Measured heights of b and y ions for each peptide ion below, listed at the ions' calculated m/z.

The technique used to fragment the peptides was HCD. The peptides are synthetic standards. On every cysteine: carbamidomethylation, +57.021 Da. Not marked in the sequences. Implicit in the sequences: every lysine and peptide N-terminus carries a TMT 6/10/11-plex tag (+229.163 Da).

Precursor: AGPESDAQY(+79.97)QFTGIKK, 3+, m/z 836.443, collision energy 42
120.08 , 21 <imm. F>;
301.21 , 65 <b1>;
358.23 , 55 <b2>;
376.28 , 50 <y1>;
423.81 , 6 <y3++>;
452.32 , 16 <y4++>;
455.28 , 5 <b3>;
502.85 , 18 <y5++>;
584.32 , 37 <b4>;
640.41 , 7 <y7++>;
671.36 , 15 <b5>;
733.53 , 26 <y2>;
786.38 , 100 <b6>;
846.62 , 6 <y3>;
857.42 , 30 <b7>;
861.47 , 6 <y10++>;
903.64 , 27 <y4>;
985.48 , 32 <b8>;
1004.69 , 21 <y5>;
1151.76 , 16 <y6>;
1228.51 , 6 <b9>;
1279.81 , 5 <y7>

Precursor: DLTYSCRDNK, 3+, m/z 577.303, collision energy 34
345.20 , 67 <b1>;
376.28 , 67 <y1>;
381.23 , 11 <y4++>;
458.28 , 23 <b2>;
461.24 , 12 <y5++>;
490.32 , 65 <y2>;
504.76 , 11 <y6++>;
559.33 , 69 <b3>;
563.28 , 45 <b7++>;
586.29 , 12 <y7++>;
605.35 , 61 <y3>;
620.80 , 50 <b8++>;
636.81 , 22 <y8++>;
677.82 , 12 <b9++>;
693.36 , 100 <y9++>;
722.39 , 45 <b4>;
809.42 , 29 <b5>

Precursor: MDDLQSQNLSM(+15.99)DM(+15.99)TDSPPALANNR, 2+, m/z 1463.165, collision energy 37
175.12 , 10 <y1>;
289.16 , 5 <y2>;
361.21 , 10 <b1>;
403.20 , 9 <y3>;
474.24 , 19 <y4>;
476.24 , 34 <b2>;
587.33 , 9 <y5>;
591.26 , 92 <b3>;
658.36 , 2 <y6>;
704.35 , 27 <b4>;
755.42 , 11 <y7>;
832.41 , 37 <b5>;
852.47 , 55 <y8>;
919.44 , 14 <b6>;
939.50 , 100 <y9>;
1047.50 , 13 <b7>;
1054.53 , 16 <y10>;
1155.58 , 6 <y11>;
1161.54 , 17 <b8>;
1274.62 , 9 <b9>;
1361.66 , 4 <b10>

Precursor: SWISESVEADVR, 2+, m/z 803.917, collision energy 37
175.12 , 23 <y1>;
274.19 , 100 <y2>;
317.20 , 18 <b1>;
389.21 , 2 <y3>;
460.25 , 6 <y4>;
503.28 , 20 <b2>;
616.37 , 13 <b3>;
688.36 , 2 <y6>;
703.40 , 6 <b4>;
775.39 , 6 <y7>;
832.44 , 9 <b5>;
904.44 , 2 <y8>;
919.47 , 10 <b6>;
991.47 , 8 <y9>;
1018.54 , 4 <b7>;
1104.55 , 6 <y10>;
1147.58 , 6 <b8>;
1218.62 , 2 <b9>;
1290.63 , 4 <y11>;
1333.65 , 11 <b10>;
1432.72 , 3 <b11>

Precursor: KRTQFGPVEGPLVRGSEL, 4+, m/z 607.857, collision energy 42
132.10 , 23 <y1>;
282.20 , 1 <b3+++>;
294.22 , 5 <b1++>;
324.88 , 4 <b4+++>;
372.27 , 2 <b2++>;
373.91 , 6 <b5+++>;
392.91 , 79 <b6+++>;
422.79 , 6 <b3++>;
425.26 , 46 <b7+++>;
435.76 , 4 <y8++>;
458.29 , 11 <b8+++>;
486.82 , 10 <b4++>;
501.30 , 7 <b9+++>;
520.31 , 5 <b10+++>;
560.36 , 16 <b5++>;
561.30 , 10 <y5>;
587.43 , 3 <b1>;
588.87 , 100 <b6++>;
637.39 , 18 <b7++>;
660.37 , 33 <y6>;
675.41 , 4 <b14+++>;
686.93 , 13 <b8++>;
694.42 , 2 <b15+++>;
751.45 , 14 <b9++>;
773.45 , 27 <y7>;
779.96 , 13 <b10++>;
828.49 , 1 <b11++>;
870.50 , 16 <y8>;
885.03 , 1 <b12++>;
927.53 , 19 <y9>;
934.56 , 1 <b13++>;
1056.57 , 10 <y10>;
1155.64 , 1 <y11>;
1176.73 , 1 <b6>

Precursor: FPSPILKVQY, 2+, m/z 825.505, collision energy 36
310.14 , 2 <y2>;
377.24 , 100 <b1>;
474.29 , 5 <b2>;
545.35 , 5 <y7++>;
561.32 , 18 <b3>;
621.40 , 40 <b7++>;
637.39 , 5 <y9++>;
670.94 , 23 <b8++>;
734.97 , 22 <b9++>;
766.47 , 28 <y4>;
771.46 , 16 <b5>;
879.55 , 27 <y5>;
884.54 , 12 <b6>;
992.63 , 3 <y6>;
1089.69 , 35 <y7>;
1176.72 , 9 <y8>;
1241.80 , 1 <b7>;
1273.77 , 85 <y9>

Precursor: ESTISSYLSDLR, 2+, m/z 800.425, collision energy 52
175.12 , 100 <y1>;
288.20 , 96 <y2>;
359.21 , 38 <b1>;
403.23 , 2 <y3>;
446.24 , 29 <b2>;
547.29 , 38 <b3>;
660.38 , 9 <b4>;
747.41 , 9 <b5>;
834.44 , 3 <b6>

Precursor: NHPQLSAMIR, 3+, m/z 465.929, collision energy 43
175.12 , 28 <y1>;
241.14 , 5 <b2++>;
288.20 , 6 <y2>;
289.67 , 3 <b3++>;
344.21 , 100 <b1>;
353.70 , 9 <b4++>;
410.24 , 2 <b5++>;
419.24 , 6 <y3>;
481.27 , 58 <b2>;
490.28 , 8 <y4>;
577.31 , 27 <y5>;
578.32 , 7 <b3>;
690.40 , 28 <y6>;
706.38 , 1 <b4>;
818.46 , 16 <y7>;
819.47 , 7 <b5>;
915.51 , 4 <y8>

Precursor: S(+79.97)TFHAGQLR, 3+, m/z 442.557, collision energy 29
175.12 , 14 <y1>;
288.20 , 4 <y2>;
341.19 , 35 <y6++>;
391.68 , 24 <b4++>;
397.17 , 4 <b1>;
427.19 , 4 <b5++>;
455.70 , 3 <b6++>;
473.28 , 62 <y4>;
519.73 , 5 <b7++>;
544.32 , 100 <y5>;
645.28 , 16 <b3>;
681.38 , 8 <y6>